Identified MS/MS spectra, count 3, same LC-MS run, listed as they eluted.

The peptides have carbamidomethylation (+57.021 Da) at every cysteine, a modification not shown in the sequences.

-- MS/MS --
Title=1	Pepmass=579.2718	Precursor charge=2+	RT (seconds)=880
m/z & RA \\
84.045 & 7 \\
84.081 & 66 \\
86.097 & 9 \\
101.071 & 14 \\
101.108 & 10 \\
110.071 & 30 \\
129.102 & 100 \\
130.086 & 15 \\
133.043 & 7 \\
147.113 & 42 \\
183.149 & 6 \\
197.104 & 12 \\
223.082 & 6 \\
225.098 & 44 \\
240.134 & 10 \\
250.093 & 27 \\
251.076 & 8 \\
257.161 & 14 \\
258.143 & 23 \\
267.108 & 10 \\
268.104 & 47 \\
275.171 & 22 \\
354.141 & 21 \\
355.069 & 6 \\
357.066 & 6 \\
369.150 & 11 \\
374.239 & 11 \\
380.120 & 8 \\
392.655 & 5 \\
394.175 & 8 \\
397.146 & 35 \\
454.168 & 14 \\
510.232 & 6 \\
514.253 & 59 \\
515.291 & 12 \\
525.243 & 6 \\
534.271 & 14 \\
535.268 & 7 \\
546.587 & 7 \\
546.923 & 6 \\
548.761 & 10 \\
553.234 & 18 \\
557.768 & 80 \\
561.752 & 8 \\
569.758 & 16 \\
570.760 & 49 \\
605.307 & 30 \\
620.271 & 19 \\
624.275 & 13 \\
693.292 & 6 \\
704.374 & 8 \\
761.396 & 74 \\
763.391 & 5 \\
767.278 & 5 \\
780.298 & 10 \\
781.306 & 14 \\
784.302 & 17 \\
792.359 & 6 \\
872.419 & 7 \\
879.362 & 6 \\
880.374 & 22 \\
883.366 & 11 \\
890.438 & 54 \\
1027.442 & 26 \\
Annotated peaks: 147.113: y(1) +K; 275.171: y(2) +Q; 374.239: y(3) +V; 534.271: y(4) +C; 605.307: y(5) +A; 704.374: y(6) +V; 761.396: y(7) +G; 890.438: y(8) +E; 514.253: y(9)++ +H; 268.104: b(2) +[+43.0058]-SH; 397.146: b(3) +E; 454.168: b(4) +G; 553.234: b(5) +V; 624.275: b(6) +A; 784.302: b(7) +C; 392.655: b(7)++; 883.366: b(8) +V; 129.102: y(1)-H2O; 130.086: y(1)-NH3; 257.161: y(2)-H2O; 258.143: y(2)-NH3; 250.093: b(2)-H2O; 369.150: a(3); 525.243: a(5); 570.760: parent-NH3++; 267.108: internal HE; 84.045: immonium E-H2O; 84.081: immonium K-NH3; 101.071: immonium Q; 101.108: immonium K; 110.071: immonium H; 133.043: immonium C(cam)
Peptide matches:
* [+43.0058]-SHEGVACVQK (99%)

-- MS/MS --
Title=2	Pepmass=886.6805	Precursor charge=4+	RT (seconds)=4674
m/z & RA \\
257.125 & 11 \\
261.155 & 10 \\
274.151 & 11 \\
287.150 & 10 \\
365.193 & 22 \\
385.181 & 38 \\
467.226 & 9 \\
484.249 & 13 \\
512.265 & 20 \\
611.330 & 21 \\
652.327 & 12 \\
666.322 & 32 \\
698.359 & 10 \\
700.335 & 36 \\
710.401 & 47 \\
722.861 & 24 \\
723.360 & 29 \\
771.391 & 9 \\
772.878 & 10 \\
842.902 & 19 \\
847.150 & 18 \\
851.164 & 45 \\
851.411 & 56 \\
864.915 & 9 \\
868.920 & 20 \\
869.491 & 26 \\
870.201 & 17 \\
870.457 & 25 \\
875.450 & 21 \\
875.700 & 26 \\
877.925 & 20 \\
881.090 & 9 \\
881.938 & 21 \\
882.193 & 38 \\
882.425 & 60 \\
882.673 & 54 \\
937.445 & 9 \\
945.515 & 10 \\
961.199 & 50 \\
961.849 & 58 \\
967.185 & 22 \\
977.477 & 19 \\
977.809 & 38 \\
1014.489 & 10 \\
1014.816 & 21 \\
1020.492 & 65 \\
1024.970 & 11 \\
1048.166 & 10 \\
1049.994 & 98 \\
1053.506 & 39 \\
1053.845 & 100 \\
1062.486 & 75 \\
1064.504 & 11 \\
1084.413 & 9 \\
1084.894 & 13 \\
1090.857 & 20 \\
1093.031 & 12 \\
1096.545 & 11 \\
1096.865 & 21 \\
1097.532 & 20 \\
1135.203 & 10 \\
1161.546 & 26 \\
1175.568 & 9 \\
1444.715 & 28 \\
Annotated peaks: 261.155: y(2) +NK; 937.445: y(16)++; 1049.994: y(18)++ +PQ; 700.335: y(18)+++; 977.477: y(25)+++; 1020.492: y(26)+++ +E; 1053.506: y(27)+++ +V; 257.125: b(3) +AAN; 385.181: b(4) +Q; 484.249: b(5) +V; 666.322: b(12)++; 1444.715: b(13) +L; 722.861: b(13)++; 771.391: b(14)++ +P; 877.925: y(15)-H2O++; 467.226: b(5)-NH3; 1097.532: b(20)-H2O++; 881.938: parent-H2O++++; 723.360: b(13)++ isotope; 882.193: parent-H2O++++ isotope; 977.809: y(25)+++ isotope; 1053.845: y(27)+++ isotope
Peptide matches:
* AANQVEETLHTHLPQTPETNFRDSSYPFANK isolated at M+1 (90%)

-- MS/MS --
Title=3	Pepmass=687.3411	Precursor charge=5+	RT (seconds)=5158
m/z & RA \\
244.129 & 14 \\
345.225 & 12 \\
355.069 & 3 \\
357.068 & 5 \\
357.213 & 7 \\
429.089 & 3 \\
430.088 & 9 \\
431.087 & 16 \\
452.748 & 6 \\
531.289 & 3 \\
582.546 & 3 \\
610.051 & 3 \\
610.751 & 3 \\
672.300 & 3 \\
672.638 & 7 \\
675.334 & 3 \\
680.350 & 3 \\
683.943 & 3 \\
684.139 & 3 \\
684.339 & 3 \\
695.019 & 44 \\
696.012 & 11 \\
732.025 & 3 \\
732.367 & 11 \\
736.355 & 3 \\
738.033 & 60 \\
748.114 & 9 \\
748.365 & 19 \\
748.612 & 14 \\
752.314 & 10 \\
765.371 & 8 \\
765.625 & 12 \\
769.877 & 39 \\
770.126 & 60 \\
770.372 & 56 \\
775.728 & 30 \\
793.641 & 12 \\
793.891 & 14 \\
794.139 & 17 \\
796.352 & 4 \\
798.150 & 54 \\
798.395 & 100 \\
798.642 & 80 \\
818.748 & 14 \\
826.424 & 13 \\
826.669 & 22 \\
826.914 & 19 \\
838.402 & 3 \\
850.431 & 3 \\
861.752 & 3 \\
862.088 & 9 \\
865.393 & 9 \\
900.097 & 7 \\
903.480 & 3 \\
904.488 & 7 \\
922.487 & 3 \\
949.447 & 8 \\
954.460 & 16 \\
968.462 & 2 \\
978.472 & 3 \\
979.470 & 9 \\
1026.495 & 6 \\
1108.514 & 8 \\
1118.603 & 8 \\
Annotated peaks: 345.225: y(3) +GLR; 531.289: y(5) +AD; 695.019: y(19)+++; 738.033: y(20)+++ +E; 775.728: y(21)+++ +L; 818.748: y(22)+++ +E; 861.752: y(23)+++ +E; 900.097: y(24)+++ +D; 954.460: y(25)+++ +Y; 244.129: b(2) +[+43.0058]-SI; 357.213: b(3) +L; 850.431: b(7); 979.470: b(8) +E; 1108.514: b(9) +E; 838.402: b(14)-NH3++; 862.088: y(23)+++ isotope
Peptide matches:
* [+43.0058]-SILSKYDEELEGERPHSFRLEQGGTADGLR (90%)

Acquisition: Origin (species): Homo sapiens. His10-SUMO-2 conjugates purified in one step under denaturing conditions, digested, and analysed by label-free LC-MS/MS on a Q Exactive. Proteins were cut into peptides with trypsin. MS2 fragmentation method: HCD.